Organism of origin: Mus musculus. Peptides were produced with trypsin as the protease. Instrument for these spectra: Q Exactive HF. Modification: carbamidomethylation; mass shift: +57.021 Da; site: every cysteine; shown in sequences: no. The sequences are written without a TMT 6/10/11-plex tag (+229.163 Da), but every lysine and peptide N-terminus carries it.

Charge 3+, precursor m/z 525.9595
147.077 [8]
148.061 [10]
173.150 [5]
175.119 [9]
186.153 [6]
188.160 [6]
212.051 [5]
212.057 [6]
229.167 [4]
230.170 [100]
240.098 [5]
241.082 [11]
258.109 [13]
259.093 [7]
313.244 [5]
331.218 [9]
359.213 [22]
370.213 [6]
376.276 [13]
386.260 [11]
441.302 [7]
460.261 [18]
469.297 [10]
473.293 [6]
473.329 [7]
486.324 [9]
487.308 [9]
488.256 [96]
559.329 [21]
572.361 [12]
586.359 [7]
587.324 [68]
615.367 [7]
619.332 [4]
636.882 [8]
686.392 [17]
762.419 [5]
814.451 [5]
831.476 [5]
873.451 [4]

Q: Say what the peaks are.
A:
148.06 y1
762.42 y4
359.21 b1
488.26 b2
587.32 b3
686.39 b4
814.45 b5
586.36 b6++
258.11 y2-H2O
259.09 y2-NH3
873.45 y5-NH3
331.22 a1
460.26 a2
559.33 a3
469.30 KE-H2O internal
486.32 QK internal
487.31 KE internal
615.37 QKE internal
230.17 cleaved tag

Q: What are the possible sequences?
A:
#1 EEVVQKEQE, 99%

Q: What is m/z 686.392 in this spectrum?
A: m/z 686.392 is identified as b4, representing the first 4 residues (EEVV), charge 1+.

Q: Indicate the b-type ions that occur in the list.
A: b1, b2, b3, b4, b5 and b6.

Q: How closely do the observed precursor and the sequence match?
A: theoretical_mz=525.9592; error=+0.6 ppm.

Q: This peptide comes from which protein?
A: Eukaryotic translation initiation factor 4H (Eif4h, Q9WUK2), residues 240 to 248; it is shared, with other genes numbering 1.